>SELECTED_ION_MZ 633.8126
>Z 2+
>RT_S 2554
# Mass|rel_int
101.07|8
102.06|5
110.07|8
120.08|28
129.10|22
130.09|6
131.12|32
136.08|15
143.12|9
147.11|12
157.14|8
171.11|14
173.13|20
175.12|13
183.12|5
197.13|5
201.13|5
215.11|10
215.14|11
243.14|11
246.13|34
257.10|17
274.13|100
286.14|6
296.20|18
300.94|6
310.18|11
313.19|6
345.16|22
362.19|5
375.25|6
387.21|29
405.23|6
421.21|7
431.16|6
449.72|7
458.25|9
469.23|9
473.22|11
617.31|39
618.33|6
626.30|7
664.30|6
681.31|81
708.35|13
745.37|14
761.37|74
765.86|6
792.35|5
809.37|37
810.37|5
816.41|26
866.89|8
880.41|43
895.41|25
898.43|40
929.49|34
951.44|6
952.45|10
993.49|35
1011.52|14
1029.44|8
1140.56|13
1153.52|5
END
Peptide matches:
* IC[Carbamidomethyl]LAQPDM[Oxidation]FR 0.99
PTMs: carbamidomethylation on C2 and oxidation on M8
Monoisotopic mass: 1265.5897 Da
Precursor error: +16.6 ppm
Intensity explained: 53%
Bonds covered: 7 of 9
Peak annotations: 101.07 immonium Q, 120.08 immonium F, 175.12 y1+, 246.13 a2+, 274.13 b2+, 313.19 int(LAQ), 345.16 int(C[Carbamidomethyl]LA), 387.21 b3+, 405.23 y3-CH4SO+, 458.25 b4+, 469.23 y3+, 473.22 int(C[Carbamidomethyl]LAQ), 617.31 y5-CH4SO+, 681.31 y5+, 745.37 y6-CH4SO+, 792.35 y6-NH3+, 809.37 y6+, 816.41 y7-CH4SO+, 880.41 y7+, 929.49 y8-CH4SO+, 993.49 y8+, 1153.52 y9+

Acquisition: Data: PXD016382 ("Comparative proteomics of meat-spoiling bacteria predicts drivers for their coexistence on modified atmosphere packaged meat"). Sample conditions: material: bacterial cells; medium: meat simulation medium; time: exponential growth phase. The proteins had been digested by trypsin. Acquisition details: instrument Q Exactive HF-X, fragmentation HCD.